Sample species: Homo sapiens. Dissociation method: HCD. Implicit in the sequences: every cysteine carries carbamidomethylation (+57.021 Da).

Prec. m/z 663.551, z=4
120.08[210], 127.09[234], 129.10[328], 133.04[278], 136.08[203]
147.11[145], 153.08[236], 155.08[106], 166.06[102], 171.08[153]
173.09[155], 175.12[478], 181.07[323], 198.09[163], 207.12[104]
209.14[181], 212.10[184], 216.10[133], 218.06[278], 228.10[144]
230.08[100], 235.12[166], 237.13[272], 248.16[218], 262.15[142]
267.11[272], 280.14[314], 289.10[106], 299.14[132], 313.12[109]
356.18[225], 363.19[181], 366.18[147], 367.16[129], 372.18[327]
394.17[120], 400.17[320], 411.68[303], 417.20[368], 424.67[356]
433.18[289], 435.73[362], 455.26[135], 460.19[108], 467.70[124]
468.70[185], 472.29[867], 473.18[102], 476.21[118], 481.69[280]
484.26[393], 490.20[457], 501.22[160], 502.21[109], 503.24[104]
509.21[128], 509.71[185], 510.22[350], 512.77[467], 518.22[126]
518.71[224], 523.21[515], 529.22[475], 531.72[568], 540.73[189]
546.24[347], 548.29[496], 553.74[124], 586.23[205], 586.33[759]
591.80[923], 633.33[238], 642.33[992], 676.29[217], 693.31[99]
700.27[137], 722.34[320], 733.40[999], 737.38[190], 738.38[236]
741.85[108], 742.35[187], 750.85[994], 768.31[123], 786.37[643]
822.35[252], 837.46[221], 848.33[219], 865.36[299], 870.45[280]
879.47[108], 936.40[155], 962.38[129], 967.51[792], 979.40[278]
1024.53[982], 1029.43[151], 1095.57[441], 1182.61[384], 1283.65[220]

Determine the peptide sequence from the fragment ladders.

From precursor m/z 663.551 and charge 4+, the neutral mass comes to 2650.175 Da.

From a start of water plus a proton (19.018), the y ions read from the C-terminal end:
y1 175.12: +156.10 = R
y2 262.15: +87.03 = S
y4 472.29: +210.14 = maybe L/I + P; order not shown
y5 586.33: +114.04 = N
y6 733.40: +147.07 = F
y7 870.45: +137.05 = H
y8 967.51: +97.06 = P
y9 1024.53: +57.02 = G
y10 1095.57: +71.04 = A
y11 1182.61: +87.04 = S
y12 1283.65: +101.04 = T
Whole peptide (MH+) minus the last y ion: 1367.53 = residues left unassigned

b ions: N-terminus first, starting mass one proton (1.007):
b1 181.07: +180.06 = H with the terminal +43.01
b2 280.14: +99.07 = V
b3 417.20: +137.06 = H
b4 546.24: +129.04 = E
b5 693.31: +147.07 = F
b7 865.36: +172.05 = maybe D + G; order not shown
b8 979.40: +114.04 = N

Joining the ladders at b 979.40 and y 1283.65: 389.14 = residues left unassigned

That gives (carb)-HVHEF{172.05}N{389.14}TSAGPHFN{210.14}SR; these steps do not settle the rest.

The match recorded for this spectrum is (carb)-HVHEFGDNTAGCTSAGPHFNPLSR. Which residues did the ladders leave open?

GD accounts for the 172.05 gap (calc. 172.048).
TAGC(cam) accounts for the 389.14 gap (calc. 389.137).
PL accounts for the 210.14 gap (calc. 210.137).
Calculated mass 2650.173 Da; observed 2650.175 Da.

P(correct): 99%
Fragment annotation: 175.12 [y1 +R] | 262.15 [y2 +S] | 472.29 [y4 +PL] | 586.33 [y5 +N] | 733.40 [y6 +F] | 870.45 [y7 +H] | 435.73 [y7++] | 967.51 [y8 +P] | 484.26 [y8++] | 1024.53 [y9 +G] | 512.77 [y9++] | 1095.57 [y10 +A] | 548.29 [y10++] | 1182.61 [y11 +S] | 591.80 [y11++] | 1283.65 [y12 +T] | 642.33 [y12++] | 722.34 [y13++ +C] | 750.85 [y14++ +G] | 786.37 [y15++ +A] | 181.07 [b1 +(carb)-H] | 280.14 [b2 +V] | 417.20 [b3 +H] | 546.24 [b4 +E] | 693.31 [b5 +F] | 865.36 [b7 +GD] | 433.18 [b7++] | 979.40 [b8 +N] | 490.20 [b8++] | 540.73 [b9++ +T] | 455.26 [y4-NH3] | 633.33 [y12-H2O++] | 741.85 [y14-H2O++] | 742.35 [y14-NH3++] | 962.38 [b8-NH3] | 481.69 [b8-NH3++] | 531.72 [b9-H2O++] | 153.08 [a1] | 127.09 [internal GP-CO] | 155.08 [internal GP] | 173.09 [internal TA] | 198.09 [internal NT-H2O] | 207.12 [internal PH-CO] | 209.14 [internal VH-CO] | 212.10 [internal NP] | 216.10 [internal NT] | 218.06 [internal GC] | 230.08 [internal DN] | 235.12 [internal PH] | 237.13 [internal VH] | 267.11 [internal HE] | 289.10 [internal AGC] | 366.18 [internal VHE] | 120.08 [imm(F)] | 133.04 [imm(C(cam))]